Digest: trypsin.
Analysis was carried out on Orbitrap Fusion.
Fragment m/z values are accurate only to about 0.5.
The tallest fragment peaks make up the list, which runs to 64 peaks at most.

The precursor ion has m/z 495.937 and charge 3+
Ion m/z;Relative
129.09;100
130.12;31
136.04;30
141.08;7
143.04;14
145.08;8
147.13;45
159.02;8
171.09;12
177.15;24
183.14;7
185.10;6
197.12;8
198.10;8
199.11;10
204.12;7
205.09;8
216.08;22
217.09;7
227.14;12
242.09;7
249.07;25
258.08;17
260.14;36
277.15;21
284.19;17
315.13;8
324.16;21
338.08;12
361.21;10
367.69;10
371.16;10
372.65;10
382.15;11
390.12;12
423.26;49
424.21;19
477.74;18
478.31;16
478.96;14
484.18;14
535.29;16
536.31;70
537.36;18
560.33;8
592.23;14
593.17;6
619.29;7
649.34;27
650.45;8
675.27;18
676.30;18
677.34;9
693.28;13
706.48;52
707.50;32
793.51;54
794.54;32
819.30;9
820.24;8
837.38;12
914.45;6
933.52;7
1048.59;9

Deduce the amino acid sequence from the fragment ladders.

The neutral mass calculated from the precursor m/z 495.937 and charge 3+ is 1484.789 Da.

y ions read from the C-terminal end; the starting point is water plus a proton (19.018):
y1 147.13: +128.11 = K/Q
y2 260.14: +113.01 = L/I
y3 423.26: +163.12 = Y
y4 536.31: +113.05 = L/I
y5 649.34: +113.03 = L/I
y6 706.48: +57.14 = G
y7 793.51: +87.03 = S
Whole peptide (MH+) minus the last y ion: 692.29 = a gap, not read here

Series: b; read from: N-terminus; start: a proton (1.007):
b2 216.08: +215.07 = possibly K/Q + S, or N + T (order not shown)
b? 535.29: +319.21 = possibly R + Y (order not shown)
b? 592.23: +56.94 = G
b? 693.28: +101.05 = T
b? 837.38: +144.10 = possibly G + S (order not shown)

Reading, N- to C-terminus: {215.07}{319.21}GTSGLLYL(K/Q) (unresolved stretches are given as masses). Leu and Ile weigh the same, so both are written L.

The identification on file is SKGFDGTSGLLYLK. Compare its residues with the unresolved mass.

- SK: calculated 215.127, observed 215.07
- GFD: calculated 319.117, observed 319.21
Whole peptide: calculated 1484.787 Da, measured 1484.789.

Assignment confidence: 99%
Fragment matches: y1-H2O 129.09 | imm Y 136.04 | y1 147.13 | b2-NH3 199.11 | b2 216.08 | y2-H2O 242.09 | y2 260.14 | b8-NH3++ or b8-H2O++ 382.15 | y3 423.26 | y3 isotope 424.21 | b5 535.29 | y4 536.31 | y4 isotope 537.36 | b6 592.23 | b6 isotope 593.17 | y5 649.34 | y5 isotope 650.45 | b7-H2O 675.27 | b7-NH3 676.30 | b7-NH3 isotope 677.34 | b7 693.28 | y6 706.48 | y7 793.51 | y7 isotope 794.54 | b9 837.38 | y10-H2O 1048.59